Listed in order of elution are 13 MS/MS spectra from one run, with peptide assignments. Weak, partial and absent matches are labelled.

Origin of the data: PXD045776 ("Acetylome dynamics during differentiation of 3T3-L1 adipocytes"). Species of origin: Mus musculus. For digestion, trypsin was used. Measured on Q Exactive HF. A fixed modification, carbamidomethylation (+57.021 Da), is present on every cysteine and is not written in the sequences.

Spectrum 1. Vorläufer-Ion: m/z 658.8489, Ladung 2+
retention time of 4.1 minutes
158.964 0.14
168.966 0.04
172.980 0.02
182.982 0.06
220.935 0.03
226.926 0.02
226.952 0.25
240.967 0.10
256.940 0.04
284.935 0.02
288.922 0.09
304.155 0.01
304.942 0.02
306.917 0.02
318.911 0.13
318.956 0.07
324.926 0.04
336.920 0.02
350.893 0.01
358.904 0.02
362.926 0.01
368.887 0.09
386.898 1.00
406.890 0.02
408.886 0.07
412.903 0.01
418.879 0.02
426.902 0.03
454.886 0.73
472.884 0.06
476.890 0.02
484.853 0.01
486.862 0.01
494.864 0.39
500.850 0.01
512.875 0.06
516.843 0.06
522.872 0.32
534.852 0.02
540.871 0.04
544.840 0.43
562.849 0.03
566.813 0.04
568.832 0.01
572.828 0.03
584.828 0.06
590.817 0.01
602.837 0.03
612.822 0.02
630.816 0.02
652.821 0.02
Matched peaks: nothing assigned
Top candidate: none found

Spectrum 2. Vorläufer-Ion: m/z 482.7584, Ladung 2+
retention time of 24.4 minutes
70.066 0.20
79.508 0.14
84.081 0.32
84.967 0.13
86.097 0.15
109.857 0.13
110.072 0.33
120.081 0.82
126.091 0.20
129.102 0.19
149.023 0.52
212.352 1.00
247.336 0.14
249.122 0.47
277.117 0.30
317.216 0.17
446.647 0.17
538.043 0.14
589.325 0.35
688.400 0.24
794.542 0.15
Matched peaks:
| m/z | ion |
|---|---|
| 317.22 | y2+ |
| 589.33 | y5+ |
| 688.40 | y6+ |
| 277.12 | b2+ |
| 129.10 | y1-H2O+ |
| 249.12 | a2+ |
| 84.08 | immonium K-NH3 |
| 120.08 | immonium F |
| 126.09 | immonium K(ac)-NH3 |
Top candidate: FEVSGQK[Acetyl]K, likely, 65% or other, unlikely, 35%

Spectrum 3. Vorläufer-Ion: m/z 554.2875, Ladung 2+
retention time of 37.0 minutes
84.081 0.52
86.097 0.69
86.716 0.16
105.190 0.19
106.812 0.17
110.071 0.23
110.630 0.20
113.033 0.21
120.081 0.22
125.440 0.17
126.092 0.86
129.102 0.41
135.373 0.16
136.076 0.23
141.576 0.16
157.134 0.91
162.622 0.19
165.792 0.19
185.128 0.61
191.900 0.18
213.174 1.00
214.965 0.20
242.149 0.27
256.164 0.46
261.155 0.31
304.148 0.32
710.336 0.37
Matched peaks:
| m/z | ion |
|---|---|
| 710.34 | y6+ |
| 185.13 | b2+ |
| 256.16 | b3+ |
| 129.10 | y1-H2O+ |
| 157.13 | a2+ |
| 84.08 | immonium K-NH3 |
| 86.10 | immonium L/I |
| 136.08 | immonium Y |
Top candidate: ALAAAGYDVEK, possible, 60% or other, possible, 40%

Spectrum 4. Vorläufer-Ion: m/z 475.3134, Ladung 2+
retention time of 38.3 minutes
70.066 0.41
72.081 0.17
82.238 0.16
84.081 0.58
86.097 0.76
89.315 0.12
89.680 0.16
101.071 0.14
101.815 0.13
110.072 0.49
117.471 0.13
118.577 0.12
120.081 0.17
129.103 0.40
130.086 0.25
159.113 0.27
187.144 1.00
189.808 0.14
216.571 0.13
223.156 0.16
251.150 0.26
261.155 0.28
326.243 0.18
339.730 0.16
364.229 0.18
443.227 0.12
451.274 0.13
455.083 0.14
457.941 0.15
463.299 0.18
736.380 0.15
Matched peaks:
| m/z | ion |
|---|---|
| 261.16 | y2+ |
| 251.15 | b2+ |
| 364.23 | b3+ |
| 463.30 | b4+ |
| 129.10 | y1-H2O+ |
| 130.09 | y1-NH3+ |
| 223.16 | a2+ |
| 326.24 | int. LIV |
| 72.08 | immonium V |
| 84.08 | immonium K-NH3 |
| 86.10 | immonium L/I |
| 110.07 | immonium H |
Top candidate: HLIVLINK, possible, 50% or other, possible, 50%

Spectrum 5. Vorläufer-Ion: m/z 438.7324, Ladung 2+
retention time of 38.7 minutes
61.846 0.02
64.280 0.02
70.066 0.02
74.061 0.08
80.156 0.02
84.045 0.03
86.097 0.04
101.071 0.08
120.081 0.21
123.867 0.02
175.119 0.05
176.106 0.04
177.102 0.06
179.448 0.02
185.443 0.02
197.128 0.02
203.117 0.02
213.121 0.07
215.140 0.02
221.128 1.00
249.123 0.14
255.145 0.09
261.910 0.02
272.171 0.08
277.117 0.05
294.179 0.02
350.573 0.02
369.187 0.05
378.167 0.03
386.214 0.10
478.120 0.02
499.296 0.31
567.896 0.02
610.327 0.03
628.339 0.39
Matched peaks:
| m/z | ion |
|---|---|
| 175.12 | y1+ |
| 272.17 | y2+ |
| 386.21 | y3+ |
| 499.30 | y4+ |
| 628.34 | y5+ |
| 249.12 | b2+ |
| 378.17 | b3+ |
| 255.15 | y2-NH3+ |
| 369.19 | y3-NH3+ |
| 610.33 | y5-H2O+ |
| 74.06 | a1+ |
| 221.13 | a2+ |
| 277.12 | int. FE |
| 70.07 | immonium P |
| 84.05 | immonium E-H2O |
| 86.10 | immonium L/I |
| 120.08 | immonium F |
Top candidate: TFEINPR, probable, 85% or other, unlikely, 15%
Bond coverage: 5 of 6 | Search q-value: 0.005 | Protein match: Endoplasmin (Hsp90b1, P08113)

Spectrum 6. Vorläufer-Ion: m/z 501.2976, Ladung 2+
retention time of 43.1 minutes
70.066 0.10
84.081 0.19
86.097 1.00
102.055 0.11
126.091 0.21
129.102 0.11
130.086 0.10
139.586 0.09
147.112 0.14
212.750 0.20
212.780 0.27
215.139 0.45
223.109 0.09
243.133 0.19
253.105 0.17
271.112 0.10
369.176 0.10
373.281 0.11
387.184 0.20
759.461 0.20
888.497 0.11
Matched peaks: nothing assigned
Top candidate: unidentified

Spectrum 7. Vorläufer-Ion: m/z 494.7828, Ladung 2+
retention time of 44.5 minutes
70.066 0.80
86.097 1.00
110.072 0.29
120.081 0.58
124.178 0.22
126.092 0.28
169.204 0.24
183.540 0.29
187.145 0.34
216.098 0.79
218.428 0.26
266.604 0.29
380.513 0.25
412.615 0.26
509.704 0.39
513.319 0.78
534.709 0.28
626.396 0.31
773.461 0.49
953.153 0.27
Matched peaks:
| m/z | ion |
|---|---|
| 513.32 | y4+ |
| 626.40 | y5+ |
| 773.46 | y6+ |
| 216.10 | b2+ |
| 70.07 | immonium P |
| 86.10 | immonium L/I |
| 120.08 | immonium F |
| 126.09 | immonium K(ac)-NH3 |
Top candidate: SQFLPAK[Acetyl]R, likely, 70% or other, unlikely, 30%

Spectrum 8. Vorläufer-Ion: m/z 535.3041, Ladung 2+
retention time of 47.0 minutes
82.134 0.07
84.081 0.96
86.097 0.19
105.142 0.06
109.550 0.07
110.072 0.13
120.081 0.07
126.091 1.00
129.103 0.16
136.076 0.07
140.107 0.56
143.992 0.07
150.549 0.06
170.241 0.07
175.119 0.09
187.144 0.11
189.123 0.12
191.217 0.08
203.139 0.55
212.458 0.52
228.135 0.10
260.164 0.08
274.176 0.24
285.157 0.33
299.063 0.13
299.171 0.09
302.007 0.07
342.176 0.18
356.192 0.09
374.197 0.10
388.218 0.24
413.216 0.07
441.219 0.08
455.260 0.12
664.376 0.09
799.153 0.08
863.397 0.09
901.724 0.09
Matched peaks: nothing assigned
Top candidate: unidentified

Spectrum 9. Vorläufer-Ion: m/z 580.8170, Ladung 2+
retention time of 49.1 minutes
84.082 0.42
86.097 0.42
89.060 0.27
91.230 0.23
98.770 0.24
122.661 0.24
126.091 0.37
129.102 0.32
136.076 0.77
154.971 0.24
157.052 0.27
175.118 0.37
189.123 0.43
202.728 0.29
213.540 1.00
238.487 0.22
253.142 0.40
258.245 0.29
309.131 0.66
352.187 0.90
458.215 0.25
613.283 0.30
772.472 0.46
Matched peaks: nothing assigned
Top candidate: no confident match

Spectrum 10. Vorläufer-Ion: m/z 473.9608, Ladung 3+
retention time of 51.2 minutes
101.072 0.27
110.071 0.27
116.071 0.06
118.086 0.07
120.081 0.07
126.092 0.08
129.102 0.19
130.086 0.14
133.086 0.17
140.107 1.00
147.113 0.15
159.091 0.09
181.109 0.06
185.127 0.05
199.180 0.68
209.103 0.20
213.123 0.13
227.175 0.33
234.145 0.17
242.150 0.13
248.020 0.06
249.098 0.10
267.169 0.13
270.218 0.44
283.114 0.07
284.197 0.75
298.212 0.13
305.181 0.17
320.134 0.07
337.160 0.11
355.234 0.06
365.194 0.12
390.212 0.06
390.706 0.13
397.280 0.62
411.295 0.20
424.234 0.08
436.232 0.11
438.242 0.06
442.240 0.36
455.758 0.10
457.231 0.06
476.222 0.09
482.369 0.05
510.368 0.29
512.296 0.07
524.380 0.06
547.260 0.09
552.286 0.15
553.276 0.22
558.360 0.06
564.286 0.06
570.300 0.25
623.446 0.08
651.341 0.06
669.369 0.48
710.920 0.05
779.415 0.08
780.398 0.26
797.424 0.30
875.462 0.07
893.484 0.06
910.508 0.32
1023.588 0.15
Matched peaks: nothing assigned
Top candidate: not identified

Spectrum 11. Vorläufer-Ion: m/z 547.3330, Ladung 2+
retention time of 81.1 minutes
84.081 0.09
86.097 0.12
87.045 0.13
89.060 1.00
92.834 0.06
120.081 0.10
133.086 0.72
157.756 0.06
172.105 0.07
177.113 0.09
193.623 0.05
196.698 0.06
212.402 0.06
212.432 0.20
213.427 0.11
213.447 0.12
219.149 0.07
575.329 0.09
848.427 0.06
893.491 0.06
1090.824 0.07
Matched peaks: nothing assigned
Top candidate: unassigned

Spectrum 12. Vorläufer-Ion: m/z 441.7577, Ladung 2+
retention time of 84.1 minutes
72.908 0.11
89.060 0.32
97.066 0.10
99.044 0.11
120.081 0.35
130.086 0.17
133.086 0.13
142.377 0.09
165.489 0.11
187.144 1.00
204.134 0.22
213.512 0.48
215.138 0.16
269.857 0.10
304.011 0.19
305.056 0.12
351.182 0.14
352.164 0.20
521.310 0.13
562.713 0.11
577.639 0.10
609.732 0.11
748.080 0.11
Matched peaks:
| m/z | ion |
|---|---|
| 204.13 | y2+ |
| 521.31 | y5+ |
| 215.14 | b2+ |
| 130.09 | y1-NH3+ |
| 187.14 | a2+ |
| 352.16 | int. FGF |
| 120.08 | immonium F |
Top candidate: TLFGFLGK, possible, 60% or other, possible, 40%

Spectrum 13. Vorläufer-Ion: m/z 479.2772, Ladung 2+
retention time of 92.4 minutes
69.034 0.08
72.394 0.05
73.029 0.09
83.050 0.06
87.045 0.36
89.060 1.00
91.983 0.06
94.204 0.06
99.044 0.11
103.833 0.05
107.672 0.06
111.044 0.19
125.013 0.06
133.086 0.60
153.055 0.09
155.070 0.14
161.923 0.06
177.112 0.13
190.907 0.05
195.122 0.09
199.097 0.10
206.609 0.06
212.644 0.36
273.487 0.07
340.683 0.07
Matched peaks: nothing assigned
Top candidate: none found